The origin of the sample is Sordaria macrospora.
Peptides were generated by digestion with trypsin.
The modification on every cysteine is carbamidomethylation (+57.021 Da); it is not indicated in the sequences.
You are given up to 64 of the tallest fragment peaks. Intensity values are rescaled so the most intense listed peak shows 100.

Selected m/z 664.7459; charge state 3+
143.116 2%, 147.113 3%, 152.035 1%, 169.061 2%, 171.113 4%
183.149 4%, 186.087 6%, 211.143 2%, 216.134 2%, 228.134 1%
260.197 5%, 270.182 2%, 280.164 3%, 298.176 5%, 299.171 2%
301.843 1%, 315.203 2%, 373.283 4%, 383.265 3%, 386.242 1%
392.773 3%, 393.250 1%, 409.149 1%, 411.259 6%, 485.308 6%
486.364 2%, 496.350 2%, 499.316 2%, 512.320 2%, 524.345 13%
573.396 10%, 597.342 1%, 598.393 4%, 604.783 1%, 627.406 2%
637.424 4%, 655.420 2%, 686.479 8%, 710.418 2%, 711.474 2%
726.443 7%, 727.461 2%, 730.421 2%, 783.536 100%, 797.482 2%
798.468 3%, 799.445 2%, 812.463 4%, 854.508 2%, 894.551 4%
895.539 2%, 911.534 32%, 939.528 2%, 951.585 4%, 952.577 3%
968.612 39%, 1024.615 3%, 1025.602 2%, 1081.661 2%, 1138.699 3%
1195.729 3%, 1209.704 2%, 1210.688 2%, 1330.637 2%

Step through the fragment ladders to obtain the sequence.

From precursor m/z 664.7459 and charge 3+, the neutral mass comes to 1991.216 Da.

The y series is read from the C-terminus and starts from water plus a proton (19.018):
y1 147.113: +128.095 = K
y2 260.197: +113.084 = L/I
y3 373.283: +113.086 = L/I
y4 486.364: +113.081 = L/I
y5 573.396: +87.032 = S
y6 686.479: +113.083 = L/I
y7 783.536: +97.057 = P
y9 968.612: +185.076 = possibly A + N, or G + Q
y? 1195.729: +227.117 = possibly L/I + N, or Q + V
Subtracting the last y ion from MH+: 796.49 = a gap, left open

Beginning at a proton (1.007), read the b ions from the N-terminus:
b2 216.134: +215.127 = possibly K + S
b3 315.203: +99.069 = V
b4 386.242: +71.039 = A
b5 485.308: +99.066 = V
b6 598.393: +113.085 = L/I
b7 655.420: +57.027 = G
b8 726.443: +71.023 = A
b9 797.482: +71.039 = A
b10 854.508: +57.026 = G
b11 911.534: +57.026 = G
b12 1024.615: +113.081 = L/I
b14 1209.704: +185.089 = possibly A + N, or G + Q

Reading, N- to C-terminus: [gap 215.127]VAVLGAAGGL[gap 185.089]PLSLLLK (unresolved stretches are given as masses). Each L may be isoleucine.

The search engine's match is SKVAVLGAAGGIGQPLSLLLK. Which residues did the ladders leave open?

The gap of 215.127 is SK, calculated 215.127.
The gap of 185.089 is GQ, calculated 185.080.
The peptide's calculated mass is 1991.214 Da.

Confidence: very strong, 99%
Annotated peaks:
147.113,y1
171.113,internal-VA
183.149,internal-PL-CO
186.087,internal-GQ
211.143,internal-PL
216.134,b2
228.134,internal-GGI
260.197,y2
270.182,internal-VAV
298.176,b3-NH3
299.171,internal-IGQ
315.203,b3
373.283,y3
383.265,y7-H2O++
386.242,b4
411.259,internal-PLSL
485.308,b5
486.364,y4
524.345,internal-PLSLL
573.396,y5
598.393,b6
637.424,internal-PLSLLL
655.420,b7
686.479,y6
710.418,b16++
726.443,b8
783.536,y7
797.482,b9
854.508,b10
911.534,b11
951.585,y9-NH3
968.612,y9
1024.615,b12
1195.729,y12
1209.704,b14